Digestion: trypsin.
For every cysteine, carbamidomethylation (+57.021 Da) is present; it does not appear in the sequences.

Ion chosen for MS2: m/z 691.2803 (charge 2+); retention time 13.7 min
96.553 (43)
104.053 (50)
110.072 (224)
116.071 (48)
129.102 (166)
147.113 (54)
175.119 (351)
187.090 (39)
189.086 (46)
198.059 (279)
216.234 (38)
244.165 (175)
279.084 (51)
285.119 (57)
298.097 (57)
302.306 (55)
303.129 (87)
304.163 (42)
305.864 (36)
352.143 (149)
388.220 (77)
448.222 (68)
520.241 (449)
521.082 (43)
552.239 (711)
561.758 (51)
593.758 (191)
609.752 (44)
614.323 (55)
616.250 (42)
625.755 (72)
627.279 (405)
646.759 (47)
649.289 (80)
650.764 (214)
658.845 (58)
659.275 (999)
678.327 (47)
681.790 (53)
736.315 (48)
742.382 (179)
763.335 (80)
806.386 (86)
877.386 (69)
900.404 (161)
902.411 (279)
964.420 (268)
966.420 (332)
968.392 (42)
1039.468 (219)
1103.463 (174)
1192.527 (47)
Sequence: MM(ox)HCQNM(ox)LER
Probability correct: 85%
Also possible: M(ox)MHCQNM(ox)LER (15%)
The fragments leave the site open.
Mods: oxidation on M2 and oxidation on M7; Molecular formula: C52H88N18O18S4; Calculated mass: 1380.5407 Da; Precursor error: +3.9 ppm; Matched intensity: 44%; Cleavages seen: 7 of 9; Observed mass: 1380.546 Da
Fragment matches under the best match: 104.053 [immonium M], 110.072 [immonium H], 175.119 [y1], 279.084 [b2], 304.163 [y2], 352.143 [b3-CH4SO], 520.241 [y8-CH4SO²⁺], 552.239 [y8²⁺], 593.758 [y9-CH4SO²⁺], 625.755 [y9²⁺], 678.327 [y5], 742.382 [y6-CH4SO], 806.386 [y6], 902.411 [y7-CH4SO], 966.420 [y7], 1103.463 [y8]
Probable second peptide in the scan: STGGLSNNSNGM(ox)PK [z=2] - 147.113 [y1], 189.086 [b2], 244.165 [y2], 303.129 [b4], 448.222 [y4], 877.386 [y8], 964.420 [y9]